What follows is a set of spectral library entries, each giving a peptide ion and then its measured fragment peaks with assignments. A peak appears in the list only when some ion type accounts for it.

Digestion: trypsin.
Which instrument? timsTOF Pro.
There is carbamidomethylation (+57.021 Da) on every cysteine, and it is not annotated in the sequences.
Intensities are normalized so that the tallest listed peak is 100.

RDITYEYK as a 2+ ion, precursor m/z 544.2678
272.129	5	b2
310.171	18	y2
357.219	3	a3
385.216	7	b3
421.202	6	y3-H2O
439.213	4	y3
458.263	12	a4
468.248	6	b4-H2O
469.239	7	b4-NH3
486.260	28	b4
535.750	5	p-NH3^2
602.276	4	y4
621.327	37	a5
632.292	2	b5-NH3
649.321	50	b5
750.370	68	a6
761.338	6	b6-NH3
778.364	100	b6
913.433	21	a7
924.404	2	b7-NH3
941.424	20	b7
Match confidence: firm, 99%